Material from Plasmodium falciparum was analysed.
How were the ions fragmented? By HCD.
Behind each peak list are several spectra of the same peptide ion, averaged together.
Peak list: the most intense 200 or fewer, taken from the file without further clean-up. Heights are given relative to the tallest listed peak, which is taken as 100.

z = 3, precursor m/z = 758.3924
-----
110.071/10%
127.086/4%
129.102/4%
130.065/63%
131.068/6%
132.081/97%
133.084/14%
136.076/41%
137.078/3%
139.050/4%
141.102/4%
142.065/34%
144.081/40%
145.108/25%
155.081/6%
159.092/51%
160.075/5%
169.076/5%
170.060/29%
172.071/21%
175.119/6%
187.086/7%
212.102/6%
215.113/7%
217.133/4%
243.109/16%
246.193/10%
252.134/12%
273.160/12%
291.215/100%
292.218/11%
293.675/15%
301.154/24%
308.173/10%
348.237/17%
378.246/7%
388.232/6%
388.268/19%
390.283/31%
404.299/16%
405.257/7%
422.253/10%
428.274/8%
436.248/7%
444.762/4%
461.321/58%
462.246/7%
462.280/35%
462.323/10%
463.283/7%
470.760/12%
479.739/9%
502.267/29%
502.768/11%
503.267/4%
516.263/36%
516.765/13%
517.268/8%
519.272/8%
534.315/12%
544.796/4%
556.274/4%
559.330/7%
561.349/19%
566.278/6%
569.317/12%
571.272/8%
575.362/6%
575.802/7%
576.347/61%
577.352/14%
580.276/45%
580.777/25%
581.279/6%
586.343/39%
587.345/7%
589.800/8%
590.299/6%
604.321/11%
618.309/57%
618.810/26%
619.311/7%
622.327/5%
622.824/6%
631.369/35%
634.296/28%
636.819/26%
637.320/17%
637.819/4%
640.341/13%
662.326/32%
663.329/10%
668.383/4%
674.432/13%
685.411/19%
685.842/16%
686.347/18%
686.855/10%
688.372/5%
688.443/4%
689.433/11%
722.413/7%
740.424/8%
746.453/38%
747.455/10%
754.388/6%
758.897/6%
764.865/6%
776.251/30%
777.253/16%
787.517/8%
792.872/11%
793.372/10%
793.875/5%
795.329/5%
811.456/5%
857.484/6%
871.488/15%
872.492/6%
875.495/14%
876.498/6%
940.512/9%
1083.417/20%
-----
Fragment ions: y1 +K[+144.1021] = 291.215 | y2 +V = 390.283 | y3 +A = 461.321 | y4 +D = 576.347 | y5 +I = 689.433 | y6 +G = 746.453 | y7 +E = 875.495 | b4 = 586.343 | b4^2 = 293.675 | b5 +V = 685.411 | b6 +W = 871.488 | b6^2 = 436.248 | b7^2 +C[+57.0215] = 516.263 | b8^2 +F = 589.800 | b9^2 +G = 618.309 | b12^2 +YEG = 792.872 | y7-18 = 857.484 | b4-17 = 569.317 | b5-17 = 668.383 | imm. Y = 136.076 | imm. W = 159.092 | whole tag = 145.108 | imm. Y 13C = 137.078 | y1 13C = 292.218 | y3 13C = 462.323 | b7^2 13C = 516.765 | b7^2 13C2 = 517.268 | y4 13C = 577.352 | b4 13C = 587.345 | b8^2 13C = 590.299 | b9^2 13C = 618.810 | b9^2 13C2 = 619.311 | y6 13C = 747.455 | b12^2 13C = 793.372 | b12^2 13C2 = 793.875 | b6 13C = 872.492 | y7 13C = 876.498
Match: [+144.1021]-GRIDVWC[+57.0215]FGYEGIDAVK[+144.1021] (prob. 0.99)
PTMs: an iTRAQ 4-plex tag on the N-terminus, carbamidomethylation on C7 and an iTRAQ 4-plex tag on K17
Molecular formula: C98[13C]6H157N25[15N]2O28S
Order not fixed by the main ion series: G1-D4